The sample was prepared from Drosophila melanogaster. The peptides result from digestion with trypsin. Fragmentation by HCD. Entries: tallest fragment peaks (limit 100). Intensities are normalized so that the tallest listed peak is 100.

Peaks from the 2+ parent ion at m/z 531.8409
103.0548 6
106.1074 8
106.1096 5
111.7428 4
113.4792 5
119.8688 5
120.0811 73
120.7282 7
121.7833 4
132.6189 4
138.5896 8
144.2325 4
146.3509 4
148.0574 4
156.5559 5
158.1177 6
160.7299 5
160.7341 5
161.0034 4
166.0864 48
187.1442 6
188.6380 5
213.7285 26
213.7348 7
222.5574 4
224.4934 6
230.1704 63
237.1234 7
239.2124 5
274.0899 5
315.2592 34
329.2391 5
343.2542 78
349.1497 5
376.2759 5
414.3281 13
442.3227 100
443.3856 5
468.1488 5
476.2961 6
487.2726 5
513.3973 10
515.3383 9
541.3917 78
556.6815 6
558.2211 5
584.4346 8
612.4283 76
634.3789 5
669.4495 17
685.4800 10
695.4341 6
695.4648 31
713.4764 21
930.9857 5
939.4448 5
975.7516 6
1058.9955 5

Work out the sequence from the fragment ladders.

The neutral mass is 1061.667 Da for the 2+ precursor at m/z 531.8409.

Take a proton (1.007) as the start and read the b series from the N-terminus:
b1 343.2542: +342.2469 = L/I with the terminal +229.16
b2 442.3227: +99.0685 = V
b3 541.3917: +99.0690 = V
b4 612.4283: +71.0366 = A
b5 713.4764: +101.0481 = T
From the final b ion to the full peptide (MH+, water subtracted): 331.19 = a gap, left open

Reading, N- to C-terminus: [TMT6plex]-LVVAT[gap 331.19] (unresolved stretches are given as masses). L stands for leucine or isoleucine, which have the same mass.

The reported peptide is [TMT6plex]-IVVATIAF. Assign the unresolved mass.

331.19 = IAF (calculated 331.190)
Peptide mass: 1061.669 Da (calculated).

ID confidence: 0.99
Interpreted peaks: 442.32 [b2], 541.39 [b3], 343.25 [b1], 612.43 [b4], 120.08 [Imm-F], 230.17 [cleaved tag], 166.09 [y1], 315.26 [a1], 695.46 [b5-H2O], 713.48 [b5], 414.33 [a2], 685.48 [a5], 513.40 [a3], 584.43 [a4], 237.12 [y2]